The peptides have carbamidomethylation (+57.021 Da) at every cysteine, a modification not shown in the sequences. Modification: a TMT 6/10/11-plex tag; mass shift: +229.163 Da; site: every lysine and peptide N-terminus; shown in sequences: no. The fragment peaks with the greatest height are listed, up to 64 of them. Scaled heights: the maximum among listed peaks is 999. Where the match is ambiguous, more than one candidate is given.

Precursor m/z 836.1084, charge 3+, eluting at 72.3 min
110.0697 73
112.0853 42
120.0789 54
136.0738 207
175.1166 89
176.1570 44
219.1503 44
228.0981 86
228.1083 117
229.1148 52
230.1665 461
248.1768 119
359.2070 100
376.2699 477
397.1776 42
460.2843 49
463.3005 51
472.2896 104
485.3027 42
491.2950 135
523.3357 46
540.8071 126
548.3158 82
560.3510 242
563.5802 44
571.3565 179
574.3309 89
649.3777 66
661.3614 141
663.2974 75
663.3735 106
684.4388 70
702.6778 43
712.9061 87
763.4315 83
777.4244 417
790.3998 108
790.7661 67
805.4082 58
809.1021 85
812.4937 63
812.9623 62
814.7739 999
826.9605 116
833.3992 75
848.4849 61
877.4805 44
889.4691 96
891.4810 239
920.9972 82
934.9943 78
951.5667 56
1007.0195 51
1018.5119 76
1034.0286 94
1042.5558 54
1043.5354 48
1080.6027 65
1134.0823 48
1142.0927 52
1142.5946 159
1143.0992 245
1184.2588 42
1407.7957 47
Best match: ELVLQREVEVEVESM(ox)DK - 0.99
PTMs: oxidation on M15; Mass error: -14.7 ppm; Protein: Staphylococcal nuclease domain-containing protein 1 (Snd1, Q78PY7); Protein's organism: Mus musculus; Observed mass: 2505.303 Da; Order not shown by the fragments: R6-E9
What each peak is: [(112.0853, "imm R-NH3"), (230.1665, "tag ion"), (359.2070, "b1"), (376.2699, "y1"), (472.2896, "b2"), (491.2950, "y2"), (540.8071, "b7-NH3++"), (571.3565, "b3"), (574.3309, "y3-CH4SO"), (661.3614, "y4-CH4SO"), (663.3735, "b9++"), (684.4388, "b4"), (712.9061, "b10++"), (777.4244, "b11++"), (790.3998, "y5-CH4SO"), (812.4937, "b5"), (814.7739, "prec-CH4SO+++"), (826.9605, "b12++"), (889.4691, "y6-CH4SO"), (891.4810, "b13++"), (934.9943, "b14++"), (951.5667, "b6-NH3"), (1018.5119, "y7-CH4SO"), (1080.6027, "b7-NH3")]

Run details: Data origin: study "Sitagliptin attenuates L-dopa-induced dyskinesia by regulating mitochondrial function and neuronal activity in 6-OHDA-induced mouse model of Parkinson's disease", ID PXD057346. organism=Mus musculus. Conditions of this sample: run type: fraction series; material: striatum; mixed conditions: vehicle + L-dopa and sitagliptin + L-dopa; fraction: fraction 07. The digesting enzyme was trypsin. Instrument used: Orbitrap Exploris 240. Fragmentation used: HCD.